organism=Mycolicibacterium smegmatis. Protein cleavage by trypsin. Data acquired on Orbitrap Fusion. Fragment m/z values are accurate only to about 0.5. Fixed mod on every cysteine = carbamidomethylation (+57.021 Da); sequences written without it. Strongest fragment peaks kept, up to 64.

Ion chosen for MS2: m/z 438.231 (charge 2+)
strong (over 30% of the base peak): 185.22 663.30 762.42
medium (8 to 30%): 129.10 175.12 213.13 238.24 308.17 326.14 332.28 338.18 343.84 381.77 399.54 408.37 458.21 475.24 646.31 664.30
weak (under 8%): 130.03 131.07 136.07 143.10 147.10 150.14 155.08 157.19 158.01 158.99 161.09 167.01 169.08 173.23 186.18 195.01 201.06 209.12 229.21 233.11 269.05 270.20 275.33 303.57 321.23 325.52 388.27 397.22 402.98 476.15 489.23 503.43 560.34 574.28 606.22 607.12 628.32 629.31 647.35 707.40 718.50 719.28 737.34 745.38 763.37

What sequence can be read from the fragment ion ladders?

The neutral mass calculated from the precursor m/z 438.231 and charge 2+ is 874.447 Da.

The y series goes from the C-terminus, and its starting value is water plus a proton (19.018):
y1 175.12: +156.10 = R
y2 338.18: +163.06 = Y
y3 475.24: +137.06 = H
y4 606.22: +130.98 = M
y5 663.30: +57.08 = G
y6 762.42: +99.12 = V
The gap from the last y ion to the whole peptide (MH+) is 113.03, which corresponds to L/I

Starting from a proton (1.007), the b series reads from the N-terminus:
b2 213.13: +212.12 = possibly D + P, or L/I + V (order not shown)
b3 270.20: +57.07 = G

The peptide matched here is IVGMHYR; its mass is calculated as 874.448 Da. The mass differences alone cannot distinguish L from I.

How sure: 99%
Explained peaks:
175.12 → y1
338.18 → y2
475.24 → y3
606.22 → y4
663.30 → y5
332.28 → y5²⁺
762.42 → y6
381.77 → y6²⁺
213.13 → b2
270.20 → b3
458.21 → y3-NH3
646.31 → y5-NH3
745.38 → y6-NH3
185.22 → a2
136.07 → imm Y
476.15 → y3 iso1
647.35 → y5-NH3 iso1
664.30 → y5 iso1
763.37 → y6 iso1